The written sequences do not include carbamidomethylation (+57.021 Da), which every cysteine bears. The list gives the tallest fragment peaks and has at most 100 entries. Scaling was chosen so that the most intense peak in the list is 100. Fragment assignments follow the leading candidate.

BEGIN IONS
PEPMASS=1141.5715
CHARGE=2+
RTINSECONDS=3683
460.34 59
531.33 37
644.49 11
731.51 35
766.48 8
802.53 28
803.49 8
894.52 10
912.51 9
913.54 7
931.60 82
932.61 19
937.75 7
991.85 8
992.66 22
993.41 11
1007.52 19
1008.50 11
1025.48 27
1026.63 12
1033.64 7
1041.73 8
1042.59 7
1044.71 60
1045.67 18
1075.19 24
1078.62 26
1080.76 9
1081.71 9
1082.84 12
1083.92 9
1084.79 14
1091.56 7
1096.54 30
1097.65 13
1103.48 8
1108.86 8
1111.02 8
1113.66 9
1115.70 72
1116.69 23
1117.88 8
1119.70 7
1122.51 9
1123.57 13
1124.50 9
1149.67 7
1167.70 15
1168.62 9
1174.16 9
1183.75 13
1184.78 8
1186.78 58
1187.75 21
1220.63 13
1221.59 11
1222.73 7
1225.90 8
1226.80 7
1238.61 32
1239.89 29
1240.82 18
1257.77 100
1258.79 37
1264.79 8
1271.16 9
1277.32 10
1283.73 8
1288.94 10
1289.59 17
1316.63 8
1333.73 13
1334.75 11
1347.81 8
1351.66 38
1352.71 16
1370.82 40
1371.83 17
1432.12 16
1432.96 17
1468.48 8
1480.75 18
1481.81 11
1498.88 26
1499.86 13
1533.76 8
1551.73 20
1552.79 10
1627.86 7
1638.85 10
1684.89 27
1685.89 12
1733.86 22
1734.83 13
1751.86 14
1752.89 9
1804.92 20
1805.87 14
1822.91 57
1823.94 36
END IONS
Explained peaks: 460.34 [y4], 531.33 [y5 +A], 644.49 [y6 +L], 731.51 [y7 +S], 802.53 [y8 +A], 931.60 [y9 +E], 1044.71 [y10 +I], 1115.70 [y11 +A], 1186.78 [y12 +A], 1257.77 [y13 +A], 1370.82 [y14 +I], 1498.88 [y15 +Q], 1627.86 [y16 +E], 1684.89 [y17 +G], 912.51 [b8], 1025.48 [b9 +I], 1096.54 [b10 +A], 1167.70 [b11 +A], 1238.61 [b12 +A], 1351.66 [b13 +I], 1480.75 [b14 +E], 1551.73 [b15 +A], 1638.85 [b16 +S], 1751.86 [b17 +L], 1822.91 [b18 +A], 766.48 [b7-H2O], 1007.52 [b9-H2O], 1078.62 [b10-H2O], 1149.67 [b11-H2O], 1220.63 [b12-H2O], 1333.73 [b13-H2O], 1533.76 [b15-H2O], 1733.86 [b17-H2O], 1804.92 [b18-H2O], 803.49 [y8 13C], 932.61 [y9 13C], 1045.67 [y10 13C], 1116.69 [y11 13C], 1168.62 [b11 13C], 1187.75 [y12 13C], 1258.79 [y13 13C], 1334.75 [b13-H2O 13C], 1352.71 [b13 13C], 1371.83 [y14 13C], 1499.86 [y15 13C], 1552.79 [b15 13C], 1685.89 [y17 13C], 1752.89 [b17 13C], 1823.94 [b18 13C]
Likeliest peptide: FGETYGEQIAAAIEASLAPSTR
Estimated confidence: near certain
PTMs: none; Error: +2.5 ppm; Matched intensity: 70%; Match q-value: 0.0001; Protein's organism: Chlamydomonas reinhardtii

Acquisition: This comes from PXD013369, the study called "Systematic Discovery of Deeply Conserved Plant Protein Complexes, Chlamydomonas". Origin (species): Chlamydomonas reinhardtii. Conditions of this sample: run type: fraction series; material: whole cells; fraction: 50. The peptides result from digestion with trypsin. Fragmentation type: CID. Expect fragment mass errors of up to 0.5 m/z.